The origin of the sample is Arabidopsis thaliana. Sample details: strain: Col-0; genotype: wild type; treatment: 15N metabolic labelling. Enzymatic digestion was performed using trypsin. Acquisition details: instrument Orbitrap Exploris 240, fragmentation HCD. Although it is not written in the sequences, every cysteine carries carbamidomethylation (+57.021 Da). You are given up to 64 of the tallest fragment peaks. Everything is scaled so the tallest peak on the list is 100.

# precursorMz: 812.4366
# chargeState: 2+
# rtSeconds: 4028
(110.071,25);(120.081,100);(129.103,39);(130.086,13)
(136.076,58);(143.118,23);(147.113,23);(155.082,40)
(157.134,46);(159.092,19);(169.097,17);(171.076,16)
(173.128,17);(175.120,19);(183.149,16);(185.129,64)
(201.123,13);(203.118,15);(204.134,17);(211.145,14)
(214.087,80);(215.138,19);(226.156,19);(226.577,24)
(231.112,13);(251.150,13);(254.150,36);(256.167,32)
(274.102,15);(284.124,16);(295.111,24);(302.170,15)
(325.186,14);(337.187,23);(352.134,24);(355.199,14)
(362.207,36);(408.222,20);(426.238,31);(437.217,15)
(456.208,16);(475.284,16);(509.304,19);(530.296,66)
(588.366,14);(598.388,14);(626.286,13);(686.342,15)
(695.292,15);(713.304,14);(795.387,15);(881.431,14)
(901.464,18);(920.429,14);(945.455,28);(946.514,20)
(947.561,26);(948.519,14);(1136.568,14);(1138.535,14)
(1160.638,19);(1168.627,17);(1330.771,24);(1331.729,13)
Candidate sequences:
  FM[+15.9949]GLNVQMVILGTGK, probability 0.98
Formula: C72H122N18O20S2
Matched intensity: 21%
Precursor neutral mass: 1622.859 Da
Residues whose order the peaks leave open: F1-M2, L4-V9, G12-T13
Assignments:
120.081	Imm-F
129.103	y1-H2O+
362.207	y4+
352.134	b3+
295.111	b2+
147.113	y1+
204.134	y2+
475.284	y5+
588.366	y6+
130.086	y1-NH3+
231.112	b2-CH4SO+